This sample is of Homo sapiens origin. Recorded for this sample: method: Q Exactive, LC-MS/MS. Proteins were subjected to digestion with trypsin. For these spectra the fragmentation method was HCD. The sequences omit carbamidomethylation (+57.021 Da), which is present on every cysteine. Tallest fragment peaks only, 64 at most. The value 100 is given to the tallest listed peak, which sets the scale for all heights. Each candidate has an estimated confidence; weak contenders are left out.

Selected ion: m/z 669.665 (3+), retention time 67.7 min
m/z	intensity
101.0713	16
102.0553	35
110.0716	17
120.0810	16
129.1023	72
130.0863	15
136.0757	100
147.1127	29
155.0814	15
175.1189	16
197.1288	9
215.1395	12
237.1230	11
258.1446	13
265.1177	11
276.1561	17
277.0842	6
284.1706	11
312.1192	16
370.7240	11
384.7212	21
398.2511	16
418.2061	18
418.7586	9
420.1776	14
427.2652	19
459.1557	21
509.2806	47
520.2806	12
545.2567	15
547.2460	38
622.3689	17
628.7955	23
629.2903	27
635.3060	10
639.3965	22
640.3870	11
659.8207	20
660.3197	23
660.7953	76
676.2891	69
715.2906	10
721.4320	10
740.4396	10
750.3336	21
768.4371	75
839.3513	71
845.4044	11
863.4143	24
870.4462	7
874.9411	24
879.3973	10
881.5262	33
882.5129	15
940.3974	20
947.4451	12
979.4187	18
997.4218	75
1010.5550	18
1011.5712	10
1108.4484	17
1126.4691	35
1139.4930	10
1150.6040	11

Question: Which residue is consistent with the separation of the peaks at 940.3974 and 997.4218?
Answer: The step is 57.0244; glycine (G) has residue mass 57.0215 and matches it.

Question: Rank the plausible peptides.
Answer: LQRLQELEGTYEENER
Conf.: 99%

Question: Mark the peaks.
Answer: 101.0713 [imm. Q], 102.0553 [imm. E], 136.0757 [imm. Y], 175.1189 [y1], 265.1177 [y4-H2O++], 384.7212 [b6++], 398.2511 [b3], 418.2061 [y3], 420.1776 [y6++], 547.2460 [y4], 622.3689 [b5-NH3], 639.3965 [b5], 676.2891 [y5], 740.4396 [a6], 768.4371 [b6], 839.3513 [y6], 881.5262 [b7], 940.3974 [y7], 947.4451 [y15++], 979.4187 [y8-H2O], 997.4218 [y8], 1010.5550 [b8], 1108.4484 [y9-H2O], 1126.4691 [y9], 1150.6040 [b10-H2O]

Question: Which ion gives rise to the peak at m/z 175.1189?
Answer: The peak at m/z 175.1189 is assigned to y1, which represents the last residue (R), charge 1+.

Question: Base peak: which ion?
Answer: The m/z 136.0757 peak is imm. Y, meaning the immonium ion of tyrosine.

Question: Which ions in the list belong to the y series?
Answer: y1, y3, y4, y5, y6, y7, y8, y9 and y15.

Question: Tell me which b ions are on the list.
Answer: b3, b5, b6, b7 and b8.